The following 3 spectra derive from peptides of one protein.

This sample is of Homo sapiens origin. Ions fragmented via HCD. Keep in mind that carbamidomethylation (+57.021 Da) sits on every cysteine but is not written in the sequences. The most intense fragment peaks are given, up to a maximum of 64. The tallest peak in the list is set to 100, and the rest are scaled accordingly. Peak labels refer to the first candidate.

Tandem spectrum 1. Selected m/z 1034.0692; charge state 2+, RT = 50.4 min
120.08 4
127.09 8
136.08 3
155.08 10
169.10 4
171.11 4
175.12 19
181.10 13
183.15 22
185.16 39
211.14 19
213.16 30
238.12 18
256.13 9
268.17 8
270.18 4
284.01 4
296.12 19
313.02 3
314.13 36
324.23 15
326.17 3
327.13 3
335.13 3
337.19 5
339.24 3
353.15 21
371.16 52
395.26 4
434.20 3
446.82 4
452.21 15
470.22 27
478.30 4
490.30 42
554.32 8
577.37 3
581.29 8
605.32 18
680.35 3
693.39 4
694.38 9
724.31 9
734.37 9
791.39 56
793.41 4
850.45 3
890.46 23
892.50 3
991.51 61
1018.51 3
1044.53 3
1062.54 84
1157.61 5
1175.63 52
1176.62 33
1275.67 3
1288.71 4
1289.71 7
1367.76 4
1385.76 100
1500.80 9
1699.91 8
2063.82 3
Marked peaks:
  127.09 int GP-CO
  155.08 int GP
  175.12 y1
  183.15 int PI-CO
  185.16 a2
  211.14 int PI
  213.16 b2
  238.12 int GPT-H2O
  256.13 int GPT
  296.12 int PTD-H2O
  314.13 int PTD
  324.23 int PIL
  326.17 int DPI
  371.16 int GPTD
  395.26 int PILA
  490.30 y4
  605.32 y5
  693.39 y13++
  734.37 y6
  791.39 y7
  890.46 y8
  991.51 y9
  1044.53 y10-H2O
  1062.54 y10
  1157.61 y11-H2O
  1175.63 y11
  1288.71 y12
  1367.76 y13-H2O
  1385.76 y13
  1500.80 y14
Top candidate: IVVGPTDPILATVGEN(deam)TTLR
Assignment confidence: high

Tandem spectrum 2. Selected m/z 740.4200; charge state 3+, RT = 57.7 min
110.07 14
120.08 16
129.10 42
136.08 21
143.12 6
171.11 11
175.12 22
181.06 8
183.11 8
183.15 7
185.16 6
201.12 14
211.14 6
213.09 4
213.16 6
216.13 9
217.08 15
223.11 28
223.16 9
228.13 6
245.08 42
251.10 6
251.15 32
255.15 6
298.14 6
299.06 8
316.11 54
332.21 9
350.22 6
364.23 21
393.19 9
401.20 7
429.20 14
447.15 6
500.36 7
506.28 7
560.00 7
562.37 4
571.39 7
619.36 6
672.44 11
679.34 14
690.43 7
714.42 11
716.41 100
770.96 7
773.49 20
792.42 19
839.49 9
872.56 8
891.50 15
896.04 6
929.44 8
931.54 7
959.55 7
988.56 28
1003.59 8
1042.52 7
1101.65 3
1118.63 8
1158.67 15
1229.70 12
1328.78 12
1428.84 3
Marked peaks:
  110.07 immonium H
  143.12 int VA-CO
  171.11 int VA
  175.12 y1
  183.11 int IS-H2O
  183.15 int PL-CO
  185.16 int LV-CO
  201.12 int IS
  211.14 int PL
  213.16 int LV
  216.13 int SK
  217.08 a2
  223.16 int LH-CO
  228.13 int VAG
  245.08 b2
  251.15 int LH
  316.11 b3
  350.22 int HLV
  364.23 int ILH
  393.19 y3
  401.20 a4
  429.20 b4
  506.28 y4
  619.36 y5
  679.34 b6
  714.42 y14++
  716.41 y6
  770.96 y15++
  792.42 b7
  839.49 y16++
  891.50 b8
  896.04 y17++
  931.54 y8
  988.56 y9
  1101.65 y10
  1118.63 b11
  1158.67 y11
  1229.70 y12
  1328.78 y13
Top candidate: DEAILHLVVAGLGSKPLISMR
Assignment confidence: high

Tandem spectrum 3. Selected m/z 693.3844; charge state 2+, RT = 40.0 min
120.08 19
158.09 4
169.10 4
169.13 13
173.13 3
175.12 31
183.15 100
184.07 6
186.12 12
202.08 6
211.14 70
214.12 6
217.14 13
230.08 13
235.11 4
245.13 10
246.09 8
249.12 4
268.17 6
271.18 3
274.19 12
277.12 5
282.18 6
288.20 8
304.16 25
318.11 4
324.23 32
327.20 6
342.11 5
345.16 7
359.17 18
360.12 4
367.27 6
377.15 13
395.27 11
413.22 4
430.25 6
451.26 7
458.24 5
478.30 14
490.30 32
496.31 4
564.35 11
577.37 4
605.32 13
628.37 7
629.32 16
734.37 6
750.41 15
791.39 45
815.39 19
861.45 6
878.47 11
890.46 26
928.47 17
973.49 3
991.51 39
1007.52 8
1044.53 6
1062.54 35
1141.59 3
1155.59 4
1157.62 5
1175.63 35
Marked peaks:
  158.09 y1-NH3
  175.12 y1
  183.15 a2
  211.14 b2
  271.18 y2-NH3
  288.20 y2
  324.23 b3
  359.17 y6-NH3++
  367.27 a4
  395.27 b4
  478.30 b5-H2O
  490.30 y4
  496.31 b5
  577.37 b6-H2O
  605.32 y5
  734.37 y6
  791.39 y7
  890.46 y8
  973.49 y9-H2O
  991.51 y9
  1044.53 y10-H2O
  1062.54 y10
  1157.62 y11-H2O
  1175.63 y11
Top candidate: PILATVGEN(deam)TTLR
Assignment confidence: high

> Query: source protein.
Butyrophilin subfamily 2 member A1 (BTN2A1, Q7KYR7).

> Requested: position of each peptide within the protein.
IVVGPTDPILATVGENTTLR (31-50), PILATVGENTTLR (38-50), DEAILHLVVAGLGSKPLISMR (134-154).

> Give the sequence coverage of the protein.
Coverage 8% (41/527 residues).